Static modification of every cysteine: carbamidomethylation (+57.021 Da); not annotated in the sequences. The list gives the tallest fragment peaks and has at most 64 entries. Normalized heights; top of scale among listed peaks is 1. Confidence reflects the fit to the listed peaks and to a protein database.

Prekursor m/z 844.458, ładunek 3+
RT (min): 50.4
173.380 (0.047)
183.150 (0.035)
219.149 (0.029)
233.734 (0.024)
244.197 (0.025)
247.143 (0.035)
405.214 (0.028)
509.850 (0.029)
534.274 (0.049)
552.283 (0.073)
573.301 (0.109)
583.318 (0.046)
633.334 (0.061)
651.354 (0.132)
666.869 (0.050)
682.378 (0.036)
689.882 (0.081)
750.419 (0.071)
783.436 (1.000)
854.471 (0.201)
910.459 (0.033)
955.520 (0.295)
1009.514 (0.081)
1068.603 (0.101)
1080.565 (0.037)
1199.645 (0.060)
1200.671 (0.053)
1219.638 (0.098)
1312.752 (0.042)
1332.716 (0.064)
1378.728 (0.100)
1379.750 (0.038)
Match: FVSFAVVGSDPILMLTAPIPATER
Reliability: 99%
Calculated mass: 2530.3505 Da | Explained intensity: 80% | Bonds covered: 13 of 23 | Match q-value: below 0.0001 | Protein's organism: Ferrimicrobium acidiphilum | Measured neutral mass: 2530.352 Da | Order not fixed by the main ion series: F1-V2, S3-A5, G8-D10, P11-I12, P18-I19, P20-A21, T22-R24
Interpreted peaks: 783.436 = y7; 955.520 = y9; 854.471 = y8; 651.354 = b6; 573.301 = y5; 1068.603 = y10; 1219.638 = b12; 1009.514 = b10; 552.283 = b5; 750.419 = b7; 1332.716 = b13; 633.334 = b6-H2O; 1199.645 = y11; 534.274 = b5-H2O; 1312.752 = y12; 247.143 = b2; 219.149 = a2; 405.214 = y3

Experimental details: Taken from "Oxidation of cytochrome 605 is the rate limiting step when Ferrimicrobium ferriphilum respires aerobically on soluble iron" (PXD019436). This one is from Ferrimicrobium acidiphilum DSM 19497. Sample details: strain: DSM 19497; material: cells. The proteins underwent trypsin digestion. Instrument used: Orbitrap Fusion. Fragmentation used: HCD.